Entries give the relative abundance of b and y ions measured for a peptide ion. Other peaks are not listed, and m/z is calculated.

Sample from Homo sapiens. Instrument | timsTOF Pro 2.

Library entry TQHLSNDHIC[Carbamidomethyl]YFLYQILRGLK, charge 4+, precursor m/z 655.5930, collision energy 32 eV
367.172  62 = b3
467.212  60 = b8++
473.319  56 = y4
480.257  43 = b4
523.754  62 = b9++
586.404  100 = y5
603.770  81 = b10++
685.301  65 = b11++
699.488  41 = y6
758.836  62 = b12++
787.432  51 = y12++
796.358  30 = b7
815.378  87 = b13++
827.546  43 = y7
843.974  65 = y13++
912.503  52 = y14++
933.417  32 = b8
990.609  27 = y8
1070.554  57 = y17++
1103.693  24 = y9
1180.584  5 = b19++
1250.762  13 = y10

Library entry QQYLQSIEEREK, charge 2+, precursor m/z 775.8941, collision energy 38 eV
257.124  100 = b2
420.188  42 = b3
561.299  58 = y4
661.330  55 = b5
690.342  72 = y5
803.426  91 = y6
890.458  74 = y7
1018.516  40 = y8
1131.600  43 = y9
1294.664  28 = y10

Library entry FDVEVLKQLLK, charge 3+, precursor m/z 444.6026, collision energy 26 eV
362.171  50 = b3
371.763  61 = y6++
485.818  86 = y8++
501.340  51 = y4
535.353  100 = y9++
592.866  99 = y10++
629.434  71 = y5
742.519  12 = y6
841.587  66 = y7

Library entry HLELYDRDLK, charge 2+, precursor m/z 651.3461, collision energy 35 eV
251.150  90 = b2
260.197  69 = y2
380.193  57 = b3
493.277  92 = b4
531.325  54 = y4
646.352  37 = y5
771.367  7 = b6
809.415  57 = y6
922.499  37 = y7
1042.495  41 = b8
1051.542  100 = y8
1155.579  65 = b9
1164.626  58 = y9

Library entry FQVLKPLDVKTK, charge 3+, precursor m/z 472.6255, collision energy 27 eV
276.134  56 = b2
375.203  87 = b3
400.747  85 = y7++
464.795  84 = y8++
475.324  75 = y4
570.871  100 = y10++
590.351  71 = y5
634.900  58 = y11++
635.382  57 = b11++
703.435  90 = y6
800.488  95 = y7
928.583  87 = y8

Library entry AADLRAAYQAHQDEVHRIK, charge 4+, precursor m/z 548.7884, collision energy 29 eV
277.182  51 = y4++
335.188  66 = b7++
391.238  75 = y6++
416.298  43 = y3
553.357  22 = y4
581.310  40 = y9++
616.828  90 = y10++
652.425  23 = y5
669.368  33 = b7
680.858  66 = y11++
706.339  59 = b13++
762.389  92 = y12++
770.861  30 = b14++
781.468  38 = y6
797.908  60 = y13++
820.395  31 = b15++
832.431  100 = b8
833.426  29 = y14++
896.495  17 = y7
960.490  23 = b9
1024.553  38 = y8
1025.532  5 = y17++
1031.527  18 = b10

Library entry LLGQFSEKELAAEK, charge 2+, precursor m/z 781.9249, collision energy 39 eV
276.155  61 = y2
347.193  59 = y3
412.255  65 = b4
418.230  68 = y4
531.314  72 = y5
559.324  55 = b5
646.356  50 = b6
660.356  36 = y6
775.398  24 = b7
788.451  89 = y7
917.494  54 = y8
1004.526  8 = y9
1032.536  38 = b9
1151.594  55 = y10
1216.657  59 = b11
1279.653  33 = y11
1287.694  27 = b12
1336.674  100 = y12
1416.737  34 = b13

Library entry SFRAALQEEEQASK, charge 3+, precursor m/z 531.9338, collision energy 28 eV
234.145  100 = y2
305.182  48 = y3
323.687  89 = b6++
433.241  61 = y4
462.246  34 = b4
533.283  83 = b5
562.283  83 = y5
581.280  74 = b10++
646.367  48 = b6
691.326  61 = y6
774.426  16 = b7
820.368  56 = y7
903.468  30 = b8
948.427  44 = y8
1032.511  52 = b9

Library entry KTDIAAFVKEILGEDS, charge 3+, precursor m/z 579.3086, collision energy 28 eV
407.141  77 = y4
458.261  51 = b4
520.225  47 = y5
529.298  100 = b5
552.308  73 = b10++
600.335  48 = b6
608.850  68 = b11++
665.392  57 = b12++
747.404  81 = b7
758.424  58 = b14++
815.938  50 = b15++
846.472  31 = b8
890.447  64 = y8
1103.609  29 = b10

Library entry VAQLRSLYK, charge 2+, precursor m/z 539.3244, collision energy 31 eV
310.176  58 = y2
423.260  54 = y3
568.357  82 = b5
655.389  49 = b6
666.393  39 = y5
768.473  69 = b7
779.477  82 = y6
907.536  100 = y7
931.536  39 = b8
978.573  97 = y8

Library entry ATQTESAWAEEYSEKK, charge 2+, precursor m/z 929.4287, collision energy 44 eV
275.208  68 = y2
402.198  100 = b4
491.282  78 = y4
531.241  86 = b5
618.273  34 = b6
654.346  96 = y5
689.310  79 = b7
783.388  50 = y6
912.431  15 = y7
946.427  56 = b9
983.468  71 = y8
1075.469  39 = b10
1169.547  77 = y9
1204.512  61 = b11
1240.584  52 = y10
1327.616  24 = y11
1367.575  39 = b12
1456.659  69 = y12